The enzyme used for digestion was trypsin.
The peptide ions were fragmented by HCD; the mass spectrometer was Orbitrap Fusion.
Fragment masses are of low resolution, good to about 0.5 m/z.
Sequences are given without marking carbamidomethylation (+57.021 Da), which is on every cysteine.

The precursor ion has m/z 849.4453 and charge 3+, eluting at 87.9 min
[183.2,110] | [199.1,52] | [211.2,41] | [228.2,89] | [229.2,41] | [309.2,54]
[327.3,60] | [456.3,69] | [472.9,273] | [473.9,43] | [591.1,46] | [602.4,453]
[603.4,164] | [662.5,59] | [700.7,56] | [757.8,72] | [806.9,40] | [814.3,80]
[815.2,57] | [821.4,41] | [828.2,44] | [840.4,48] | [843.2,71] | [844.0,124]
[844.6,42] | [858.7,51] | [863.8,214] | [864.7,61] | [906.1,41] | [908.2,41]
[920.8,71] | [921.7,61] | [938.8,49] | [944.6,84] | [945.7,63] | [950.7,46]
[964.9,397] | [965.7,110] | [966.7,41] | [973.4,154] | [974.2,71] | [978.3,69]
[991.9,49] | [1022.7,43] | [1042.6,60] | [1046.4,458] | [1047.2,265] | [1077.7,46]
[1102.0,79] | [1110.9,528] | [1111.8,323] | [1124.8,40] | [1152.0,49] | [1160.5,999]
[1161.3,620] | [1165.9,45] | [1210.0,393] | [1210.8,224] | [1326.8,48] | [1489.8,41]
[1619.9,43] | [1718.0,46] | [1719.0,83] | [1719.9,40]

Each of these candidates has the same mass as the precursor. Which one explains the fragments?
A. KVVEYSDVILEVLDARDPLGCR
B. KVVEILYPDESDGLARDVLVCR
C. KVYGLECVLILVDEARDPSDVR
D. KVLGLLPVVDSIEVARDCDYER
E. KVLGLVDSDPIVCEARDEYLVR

It is A, KVVEYSDVILEVLDARDPLGCR.

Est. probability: 0.99
Annotation: 211.2 (b2-NH3), 228.2 (b2), 309.2 (b3-H2O), 327.3 (b3), 456.3 (b4), 472.9 (y8(2+)), 602.4 (y5), 603.4 (y5 M+1), 814.3 (y14(2+)), 821.4 (b7), 863.8 (y15(2+)), 944.6 (y8), 945.7 (y8 M+1), 964.9 (y17(2+)), 973.4 (b17(2+)), 1042.6 (y9-NH3), 1046.4 (y18(2+)), 1110.9 (y19(2+)), 1160.5 (y20(2+)), 1210.0 (y21(2+))